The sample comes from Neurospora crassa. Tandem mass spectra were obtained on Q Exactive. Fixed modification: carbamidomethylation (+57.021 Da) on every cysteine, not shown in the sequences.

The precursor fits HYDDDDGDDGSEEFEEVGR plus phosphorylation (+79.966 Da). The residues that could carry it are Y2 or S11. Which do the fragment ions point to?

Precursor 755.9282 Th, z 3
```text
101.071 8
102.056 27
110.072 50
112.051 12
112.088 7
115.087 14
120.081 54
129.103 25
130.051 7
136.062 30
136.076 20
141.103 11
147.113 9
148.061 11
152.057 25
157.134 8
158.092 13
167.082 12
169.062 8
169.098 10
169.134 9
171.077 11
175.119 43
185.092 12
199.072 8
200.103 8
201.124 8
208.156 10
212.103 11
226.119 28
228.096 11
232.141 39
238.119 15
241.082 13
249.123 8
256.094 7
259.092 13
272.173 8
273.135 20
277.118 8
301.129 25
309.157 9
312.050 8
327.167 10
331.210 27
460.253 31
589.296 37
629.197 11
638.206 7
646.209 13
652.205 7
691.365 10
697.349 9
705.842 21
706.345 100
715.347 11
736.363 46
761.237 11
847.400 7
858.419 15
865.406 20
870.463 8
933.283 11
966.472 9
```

Take b2 at 301.129, b5 at 646.209 and b8 at 933.283: this evidence fits S11 and not Y2. The site is S11, that is, HYDDDDGDDGS[Phospho]EEFEEVGR.

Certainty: 0.99
Marked peaks:
mz,ion
102.056,imm(E)
110.072,imm(H)
112.088,imm(R-17)
120.081,imm(F)
136.076,imm(Y)
158.092,y1-17
175.119,y1
232.141,y2
241.082,internal-EE-18
249.123,internal-EF-28
259.092,internal-EE
273.135,a2
277.118,internal-EF
301.129,b2
331.210,y3
460.253,y4
589.296,y5
646.209,b5
652.205,b12-98^2+
736.363,y6
761.237,b6
847.400,y7-18
865.406,y7
933.283,b8